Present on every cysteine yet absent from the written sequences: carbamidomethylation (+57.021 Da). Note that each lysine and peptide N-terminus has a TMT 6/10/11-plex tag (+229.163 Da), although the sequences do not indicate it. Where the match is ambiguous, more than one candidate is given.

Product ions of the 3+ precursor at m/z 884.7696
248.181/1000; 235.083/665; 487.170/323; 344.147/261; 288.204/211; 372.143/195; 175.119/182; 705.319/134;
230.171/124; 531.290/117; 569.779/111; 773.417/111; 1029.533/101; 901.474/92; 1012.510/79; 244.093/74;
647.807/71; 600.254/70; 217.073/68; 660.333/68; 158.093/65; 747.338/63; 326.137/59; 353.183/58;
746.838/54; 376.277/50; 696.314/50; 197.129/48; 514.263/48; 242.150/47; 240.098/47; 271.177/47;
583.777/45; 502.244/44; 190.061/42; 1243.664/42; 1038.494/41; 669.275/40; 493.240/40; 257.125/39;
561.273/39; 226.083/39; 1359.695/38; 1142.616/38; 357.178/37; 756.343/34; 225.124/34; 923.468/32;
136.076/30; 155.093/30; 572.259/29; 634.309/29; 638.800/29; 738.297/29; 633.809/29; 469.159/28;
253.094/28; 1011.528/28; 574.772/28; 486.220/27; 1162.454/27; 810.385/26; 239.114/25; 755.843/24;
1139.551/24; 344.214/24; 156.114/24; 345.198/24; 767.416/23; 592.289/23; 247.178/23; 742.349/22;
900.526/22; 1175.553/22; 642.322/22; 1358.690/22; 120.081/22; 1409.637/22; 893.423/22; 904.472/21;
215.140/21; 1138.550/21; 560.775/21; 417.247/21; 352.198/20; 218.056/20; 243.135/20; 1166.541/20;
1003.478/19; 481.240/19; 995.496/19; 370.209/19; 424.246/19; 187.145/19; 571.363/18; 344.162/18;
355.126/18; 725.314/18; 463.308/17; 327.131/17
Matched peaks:
175.119 y1+
288.204 y2+
417.247 y3+
531.290 y4+
660.333 y5+
773.417 y6+
901.474 y7+
1029.533 y8+
1142.616 y9+
1243.664 y10+
1358.690 y11+
1003.478 b7+
502.244 b7++
1166.541 b8+
583.777 b8++
647.807 b9++
1409.637 b10+
705.319 b10++
755.843 b11++
158.093 y1-NH3+
271.177 y2-NH3+
514.263 y4-NH3+
642.322 y5-H2O+
1011.528 y8-H2O+
1012.510 y8-NH3+
493.240 b7-H2O++
574.772 b8-H2O++
638.800 b9-H2O++
696.314 b10-H2O++
746.838 b11-H2O++
1138.550 a8+
357.178 LEN internal
370.209 IQQ internal
486.220 LENE internal
136.076 immonium Y
230.171 tag ion
747.338 b11-H2O++ isotope
756.343 b11++ isotope
1139.551 a8+ isotope
ID: HN(-nh3)HDLSSYQDTIQQLENELR, probability 65%
Precursor neutral mass: 2651.287 Da

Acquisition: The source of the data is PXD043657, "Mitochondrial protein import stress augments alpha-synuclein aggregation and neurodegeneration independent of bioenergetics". The origin of the sample is Mus musculus. Sample details: material: spinal cord, Triton X-100 insoluble fraction; extract: 0.5% Triton X-100 insoluble fraction. Proteins were proteolysed with trypsin. Instrument = Orbitrap Fusion Lumos.